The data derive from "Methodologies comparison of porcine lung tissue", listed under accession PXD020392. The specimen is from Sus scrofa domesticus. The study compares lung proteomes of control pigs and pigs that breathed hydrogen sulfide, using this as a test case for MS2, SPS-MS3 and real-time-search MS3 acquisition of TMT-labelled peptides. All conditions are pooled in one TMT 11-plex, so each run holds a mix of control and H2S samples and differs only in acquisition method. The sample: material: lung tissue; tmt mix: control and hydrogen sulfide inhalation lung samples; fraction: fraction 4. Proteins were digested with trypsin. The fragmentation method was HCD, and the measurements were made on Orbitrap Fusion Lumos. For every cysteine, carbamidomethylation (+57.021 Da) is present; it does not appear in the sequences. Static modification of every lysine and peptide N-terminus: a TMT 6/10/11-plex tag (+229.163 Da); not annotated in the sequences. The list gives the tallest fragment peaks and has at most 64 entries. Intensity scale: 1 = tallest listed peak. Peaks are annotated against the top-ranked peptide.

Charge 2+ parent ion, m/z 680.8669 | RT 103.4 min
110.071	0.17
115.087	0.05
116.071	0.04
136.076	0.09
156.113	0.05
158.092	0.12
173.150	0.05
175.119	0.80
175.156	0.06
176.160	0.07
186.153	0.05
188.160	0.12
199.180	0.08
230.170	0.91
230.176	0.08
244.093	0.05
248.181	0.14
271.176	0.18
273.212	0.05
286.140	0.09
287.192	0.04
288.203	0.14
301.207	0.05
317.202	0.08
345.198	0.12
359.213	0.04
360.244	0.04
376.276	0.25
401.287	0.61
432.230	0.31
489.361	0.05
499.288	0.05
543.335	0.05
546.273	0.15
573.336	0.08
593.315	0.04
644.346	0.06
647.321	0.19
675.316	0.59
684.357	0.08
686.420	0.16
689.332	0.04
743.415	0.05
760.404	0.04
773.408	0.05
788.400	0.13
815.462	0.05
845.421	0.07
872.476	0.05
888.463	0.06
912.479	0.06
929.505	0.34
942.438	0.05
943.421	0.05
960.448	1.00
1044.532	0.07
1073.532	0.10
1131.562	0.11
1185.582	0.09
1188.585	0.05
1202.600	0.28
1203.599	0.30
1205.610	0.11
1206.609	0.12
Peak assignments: 175.119 = y1 +R, 288.203 = y2 +I, 401.287 = y3 +I, 573.336 = y5 +GD, 686.420 = y6 +I, 815.462 = y7 +E, 929.505 = y8 +N, 1044.532 = y9 +D, 317.202 = b1 +S, 432.230 = b2 +D, 546.273 = b3 +N, 675.316 = b4 +E, 788.400 = b5 +I, 845.421 = b6 +G, 960.448 = b7 +D, 1073.532 = b8 +I, 158.092 = y1-NH3, 271.176 = y2-NH3, 499.288 = y4-NH3, 912.479 = y8-NH3, 942.438 = b7-H2O, 943.421 = b7-NH3, 647.321 = a4, 760.404 = a5, 244.093 = internal-NE, 286.140 = internal-IGD, 230.170 = intact tag
Likeliest peptide: SDNEIGDIIR (prob. 99%)
Mods: only the fixed ones
Molecular formula: C54[13C]4H98N15[15N]O21
Calculated monoisotopic mass: 1359.7197 Da
Share of listed intensity explained: 67%
Precursor neutral mass: 1359.719 Da